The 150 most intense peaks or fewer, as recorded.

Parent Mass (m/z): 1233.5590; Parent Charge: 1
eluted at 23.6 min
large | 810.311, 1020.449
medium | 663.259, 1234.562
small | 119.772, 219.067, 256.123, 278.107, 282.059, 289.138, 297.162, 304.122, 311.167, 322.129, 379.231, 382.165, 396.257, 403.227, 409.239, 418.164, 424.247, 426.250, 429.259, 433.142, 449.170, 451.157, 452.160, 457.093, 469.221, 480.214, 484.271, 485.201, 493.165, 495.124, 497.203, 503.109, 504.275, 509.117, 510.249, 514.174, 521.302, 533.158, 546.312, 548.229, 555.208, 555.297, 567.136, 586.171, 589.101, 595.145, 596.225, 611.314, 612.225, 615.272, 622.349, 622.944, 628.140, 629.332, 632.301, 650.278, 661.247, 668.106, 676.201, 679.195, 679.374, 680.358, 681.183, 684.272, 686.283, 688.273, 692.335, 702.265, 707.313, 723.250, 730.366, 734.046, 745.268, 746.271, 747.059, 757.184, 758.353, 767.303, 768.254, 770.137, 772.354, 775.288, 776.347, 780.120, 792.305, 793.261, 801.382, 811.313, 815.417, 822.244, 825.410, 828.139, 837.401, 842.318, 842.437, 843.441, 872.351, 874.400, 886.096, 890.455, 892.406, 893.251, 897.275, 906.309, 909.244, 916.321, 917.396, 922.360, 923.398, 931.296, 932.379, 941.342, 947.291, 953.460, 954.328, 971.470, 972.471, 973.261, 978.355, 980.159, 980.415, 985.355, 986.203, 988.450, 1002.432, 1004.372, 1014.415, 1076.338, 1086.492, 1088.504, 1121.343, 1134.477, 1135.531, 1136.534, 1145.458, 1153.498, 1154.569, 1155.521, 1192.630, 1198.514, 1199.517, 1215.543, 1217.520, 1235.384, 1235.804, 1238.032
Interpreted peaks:
555.208 → y_4
612.225 → y_5
810.311 → y_7
923.398 → y_8
1020.449 → y_9
1134.477 → y_10
311.167 → b_3
424.247 → b_4
521.302 → b_5
622.349 → b_6
679.374 → b_7
842.437 → b_8
971.470 → b_9
1086.492 → b_10
792.305 → y_7-18
1002.432 → y_9-18
504.275 → b_5-17
825.410 → b_8-17
953.460 → b_9-18
396.257 → a_4
1215.543 → prec-18
256.123 → int. PTG
409.239 → int. PLPT
548.229 → int. PTGYE
629.332 → int. PLPTGY
663.259 → int. PTGYED
811.313 → y_7 M+1
843.441 → b_8 M+1
972.471 → b_9 M+1
Ranked matches:
- VNPLPTGYEDE 99%
Modified residues: none | Formula: C54H80N12O21 | Theoretical neutral mass: 1232.5561 Da | Error: -3.5 ppm | Bond coverage: 10 of 10 | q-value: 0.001 | Protein match: Cytochrome c oxidase subunit 6A1, mitochondrial (COX6A1, P12074)

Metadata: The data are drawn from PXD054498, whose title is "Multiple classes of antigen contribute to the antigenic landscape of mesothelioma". This sample is of Homo sapiens origin. Conditions of this sample: material: pleural effusion cells; clinical group: epithelioid malignant pleural mesothelioma; extract: HLA class I peptides (W6/32 immunoprecipitation). Proteolytic digestion was not part of the sample preparation. MS used: Bruker Daltonics timsTOF series.